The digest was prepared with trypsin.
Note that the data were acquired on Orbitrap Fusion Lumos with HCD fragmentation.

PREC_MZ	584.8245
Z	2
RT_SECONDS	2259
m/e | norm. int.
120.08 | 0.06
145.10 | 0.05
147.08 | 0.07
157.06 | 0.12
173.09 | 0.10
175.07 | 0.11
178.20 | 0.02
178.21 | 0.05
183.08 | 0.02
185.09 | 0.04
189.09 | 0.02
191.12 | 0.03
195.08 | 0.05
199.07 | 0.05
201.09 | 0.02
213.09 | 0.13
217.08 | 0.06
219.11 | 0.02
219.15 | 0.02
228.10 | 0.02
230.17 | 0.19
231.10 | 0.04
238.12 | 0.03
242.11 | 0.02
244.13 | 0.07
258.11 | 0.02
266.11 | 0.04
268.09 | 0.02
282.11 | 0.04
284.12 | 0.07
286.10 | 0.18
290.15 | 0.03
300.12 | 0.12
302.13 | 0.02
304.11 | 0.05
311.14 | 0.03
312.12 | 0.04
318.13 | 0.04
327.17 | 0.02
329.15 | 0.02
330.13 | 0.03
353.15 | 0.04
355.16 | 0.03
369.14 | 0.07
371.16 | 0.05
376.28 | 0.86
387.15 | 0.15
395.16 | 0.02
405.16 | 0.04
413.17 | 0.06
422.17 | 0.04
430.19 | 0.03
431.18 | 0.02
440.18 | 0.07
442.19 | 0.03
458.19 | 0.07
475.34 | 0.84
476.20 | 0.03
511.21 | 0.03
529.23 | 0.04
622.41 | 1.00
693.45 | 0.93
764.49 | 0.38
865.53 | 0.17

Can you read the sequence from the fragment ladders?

At charge 2+, a precursor m/z of 584.8245 gives a neutral mass of 1167.634 Da.

With water plus a proton (19.018) as the starting point, the y ladder from the C-terminus reads:
y1 376.28: +357.26 = K(+229.16)
y2 475.34: +99.06 = V
y3 622.41: +147.07 = F
y4 693.45: +71.04 = A
y5 764.49: +71.04 = A
y6 865.53: +101.04 = T
Delta (MH+ - last y): 303.11 = a stretch of undetermined residues

b ladder as read from the N-terminus, with a proton (1.007) as the base:
b2 175.07: +174.06 = tentatively S + S
b3 304.11: +129.04 = E
b4 405.16: +101.05 = T
b5 476.20: +71.04 = A

That gives <174.06>ETAAFVK[TMT6plex]; these steps do not settle the rest.

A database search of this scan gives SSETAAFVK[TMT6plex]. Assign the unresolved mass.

- SS: calculated 174.064, observed 174.06
The peptide's calculated mass is 1167.634 Da.

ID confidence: 99%
Fragment annotation: y1 = 376.28; y2 = 475.34; y3 = 622.41; y4 = 693.45; y5 = 764.49; y6 = 865.53; b2 = 175.07; b3 = 304.11; b4 = 405.16; b5 = 476.20; b2-H2O = 157.06; b3-H2O = 286.10; b4-H2O = 387.15; b5-H2O = 458.19; b6-H2O = 529.23; a2 = 147.08; int. TA-CO = 145.10; int. TA = 173.09; int. SE-CO = 189.09; int. AF-CO = 191.12; int. SE-H2O = 199.07; int. ET-H2O = 213.09; int. SE = 217.08; int. AF = 219.11; int. ET = 231.10; int. TAA = 244.13; int. ETA-H2O = 284.12; int. AAF = 290.15; int. SET-H2O = 300.12; int. ETA = 302.13; int. SET = 318.13; imm(F) = 120.08; cleaved tag = 230.17